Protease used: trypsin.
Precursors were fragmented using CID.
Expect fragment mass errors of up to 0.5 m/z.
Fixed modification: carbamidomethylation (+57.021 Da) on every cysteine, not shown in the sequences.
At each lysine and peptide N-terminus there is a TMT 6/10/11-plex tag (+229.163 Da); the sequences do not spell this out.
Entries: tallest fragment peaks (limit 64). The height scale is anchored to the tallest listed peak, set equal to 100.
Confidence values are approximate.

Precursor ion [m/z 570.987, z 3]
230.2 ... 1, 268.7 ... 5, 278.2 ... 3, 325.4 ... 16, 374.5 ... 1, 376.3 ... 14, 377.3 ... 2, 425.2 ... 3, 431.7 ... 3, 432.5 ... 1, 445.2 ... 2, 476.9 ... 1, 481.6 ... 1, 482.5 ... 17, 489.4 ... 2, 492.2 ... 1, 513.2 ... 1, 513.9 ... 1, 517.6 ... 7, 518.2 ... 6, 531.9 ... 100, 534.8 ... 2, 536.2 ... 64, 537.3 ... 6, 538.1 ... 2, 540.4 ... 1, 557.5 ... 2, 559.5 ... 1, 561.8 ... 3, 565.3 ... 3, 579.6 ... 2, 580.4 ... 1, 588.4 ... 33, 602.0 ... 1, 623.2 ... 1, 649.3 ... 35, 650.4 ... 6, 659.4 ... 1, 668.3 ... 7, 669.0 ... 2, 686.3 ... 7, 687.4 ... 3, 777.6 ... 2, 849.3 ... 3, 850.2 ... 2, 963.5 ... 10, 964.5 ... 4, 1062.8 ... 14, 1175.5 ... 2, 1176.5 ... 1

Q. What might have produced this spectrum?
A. DDLLYNVICK, confident, 99%

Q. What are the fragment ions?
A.
* 268.7 = y2^2
* 325.4 = y3^2
* 376.3 = y1
* 377.3 = y1 13C
* 425.2 = b5^2
* 431.7 = y5^2
* 482.5 = b6^2
* 518.2 = y2-18
* 531.9 = b7^2
* 536.2 = y2
* 537.3 = y2 13C
* 565.3 = parent-18^3
* 588.4 = b8^2
* 649.3 = y3
* 650.4 = y3 13C
* 686.3 = b4
* 687.4 = b4 13C
* 849.3 = b5
* 850.2 = b5 13C
* 963.5 = b6
* 964.5 = b6 13C
* 1062.8 = b7